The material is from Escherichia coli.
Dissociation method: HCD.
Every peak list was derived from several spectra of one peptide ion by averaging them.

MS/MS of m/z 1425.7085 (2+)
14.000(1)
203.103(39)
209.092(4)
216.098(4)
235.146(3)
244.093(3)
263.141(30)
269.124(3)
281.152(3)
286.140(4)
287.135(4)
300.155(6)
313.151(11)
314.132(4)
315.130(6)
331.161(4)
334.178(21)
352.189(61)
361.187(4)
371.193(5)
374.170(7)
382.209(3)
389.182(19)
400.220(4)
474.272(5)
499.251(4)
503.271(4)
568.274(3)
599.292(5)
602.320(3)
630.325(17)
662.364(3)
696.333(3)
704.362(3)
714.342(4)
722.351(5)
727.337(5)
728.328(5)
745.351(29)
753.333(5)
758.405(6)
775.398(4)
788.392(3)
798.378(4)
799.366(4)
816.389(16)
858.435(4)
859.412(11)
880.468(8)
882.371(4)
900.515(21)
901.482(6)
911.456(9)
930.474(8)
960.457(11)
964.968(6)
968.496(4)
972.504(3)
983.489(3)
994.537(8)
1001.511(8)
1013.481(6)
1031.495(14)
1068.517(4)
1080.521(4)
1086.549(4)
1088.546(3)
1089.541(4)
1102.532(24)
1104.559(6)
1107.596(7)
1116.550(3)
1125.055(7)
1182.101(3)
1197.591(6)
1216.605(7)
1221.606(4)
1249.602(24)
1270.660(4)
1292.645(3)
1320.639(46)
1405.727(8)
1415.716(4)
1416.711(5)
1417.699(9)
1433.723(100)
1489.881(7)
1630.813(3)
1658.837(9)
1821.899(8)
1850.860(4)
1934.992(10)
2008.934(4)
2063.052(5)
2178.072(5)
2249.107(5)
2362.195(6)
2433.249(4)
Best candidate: YYNPAIHTAAFALPQYLQDALASQPS
Estimated probability: 99%
Modified residues: none | Elemental formula: C132H192N32O39 | Intensity explained: 59% | Backbone bonds with an ion: 18 of 25 | Organism: Escherichia coli | Order taken from the database: Y1-I6, P14-Q15, P25-S26
Assigned peaks: 203.103 (y2) | 331.161 (y3) | 602.320 (y6) | 1417.699 (y13) | 722.351 (b6) | 859.412 (b7) | 960.457 (b8) | 1031.495 (b9) | 1102.532 (b10) | 1249.602 (b11) | 1320.639 (b12) | 1433.723 (b13) | 1658.837 (b15) | 1821.899 (b16) | 911.456 (b16^2) | 1934.992 (b17) | 2063.052 (b18) | 2178.072 (b19) | 1089.541 (b19^2) | 2249.107 (b20) | 1125.055 (b20^2) | 2362.195 (b21) | 2433.249 (b22) | 313.151 (y3-18) | 314.132 (y3-17) | 1013.481 (b9-18) | 1415.716 (b13-18) | 1080.521 (b19-18^2) | 1116.550 (b20-17^2) | 1221.606 (a11) | 1292.645 (a12) | 1405.727 (a13) | 1416.711 (precursor-18^2) | 216.098 (internal SQ) | 244.093 (internal QD) | 269.124 (internal ASQ-18) | 287.135 (internal ASQ) | 300.155 (internal DAL) | 315.130 (internal QDA) | 361.187 (internal AAFA) | 371.193 (internal DALA) | 389.182 (internal PQY) | 400.220 (internal LASQ) | 630.325 (internal PQYLQ) | 745.351 (internal PQYLQD)